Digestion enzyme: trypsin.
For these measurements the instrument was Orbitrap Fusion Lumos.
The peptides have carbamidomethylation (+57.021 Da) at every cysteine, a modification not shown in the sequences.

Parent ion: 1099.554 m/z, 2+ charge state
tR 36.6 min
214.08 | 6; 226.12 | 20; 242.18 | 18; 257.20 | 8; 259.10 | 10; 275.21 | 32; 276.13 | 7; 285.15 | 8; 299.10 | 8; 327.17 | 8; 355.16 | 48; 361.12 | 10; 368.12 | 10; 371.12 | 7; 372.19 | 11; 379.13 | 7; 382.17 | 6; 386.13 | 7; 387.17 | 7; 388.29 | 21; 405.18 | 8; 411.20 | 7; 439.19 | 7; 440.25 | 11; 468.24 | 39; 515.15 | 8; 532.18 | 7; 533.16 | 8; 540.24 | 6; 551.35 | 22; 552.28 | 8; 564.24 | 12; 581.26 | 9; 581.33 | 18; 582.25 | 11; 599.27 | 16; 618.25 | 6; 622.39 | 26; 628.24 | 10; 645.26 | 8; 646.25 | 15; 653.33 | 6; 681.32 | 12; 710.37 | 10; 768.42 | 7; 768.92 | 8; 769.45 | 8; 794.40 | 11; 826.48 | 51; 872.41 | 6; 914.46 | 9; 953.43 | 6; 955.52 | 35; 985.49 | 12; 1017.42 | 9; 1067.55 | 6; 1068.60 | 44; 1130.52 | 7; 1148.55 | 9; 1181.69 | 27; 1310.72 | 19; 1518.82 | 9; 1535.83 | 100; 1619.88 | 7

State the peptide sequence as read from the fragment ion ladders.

For precursor m/z 1099.554 and charge 2+: neutral mass 2197.093 Da.

y fragments, read from the C-terminus, starting with one water and one proton (19.018):
y2 275.21: +256.19 = maybe K + K
y3 388.29: +113.08 = L/I
y4 551.35: +163.06 = Y
y5 622.39: +71.04 = A
y6 769.45: +147.06 = F
y7 826.48: +57.03 = G
y8 955.52: +129.04 = E
y9 1068.60: +113.08 = L/I
y10 1181.69: +113.09 = L/I
y11 1310.72: +129.03 = E
y13 1535.83: +225.11 = a gap that could be P + Q
Going from the last y ion to the whole peptide (MH+): 662.27 = unidentified residues

b ladder, read from the N-terminal end, beginning with a proton (1.007):
b ion 285.15: +284.14 = a gap that could be F + H, or Q + R
b ion 372.19: +87.04 = S
b ion 1017.42: +645.23 = unidentified residues

b 372.19 plus y 1535.83 differs from the neutral mass plus two protons by 291.09 = a gap that could be C(+57.02) + M

The steps fix (284.14 Da)S(291.09 Da)(225.11 Da)ELLEGFAYL(256.19 Da), where a mass stands for residues that they leave open. Leu and Ile weigh the same, so both are written L.

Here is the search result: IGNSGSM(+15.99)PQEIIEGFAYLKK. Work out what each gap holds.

284.14: IGN, 284.148 by calculation
291.09: GSM(+15.99), 291.089 by calculation
225.11: PQ, 225.111 by calculation
256.19: KK, 256.190 by calculation
Its calculated mass is 2197.109 Da, and the precursor gives 2197.093.

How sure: 99%
Fragment annotation: internal PQ at 226.12, internal LK at 242.18, y2-18 at 257.20, internal GNS at 259.10, y2 at 275.21, internal GFA at 276.13, b3 at 285.15, b4-17 at 355.16, b4 at 372.19, internal SGSM(+15.99) at 379.13, internal FAY at 382.17, y3 at 388.29, internal EGFA at 405.18, b5-18 at 411.20, internal GFAY at 439.19, internal PQEI at 468.24, y4 at 551.35, internal PQEII at 581.33, b7-64 at 599.27, y5 at 622.39, b7-18 at 645.26, b7-17 at 646.25, internal PQEIIE at 710.37, y13^2 at 768.42, y6 at 769.45, y7 at 826.48, b10-64 at 953.43, y8 at 955.52, b10 at 1017.42, prec-64^2 at 1067.55, y9 at 1068.60, y10 at 1181.69, y11 at 1310.72, y13-17 at 1518.82, y13 at 1535.83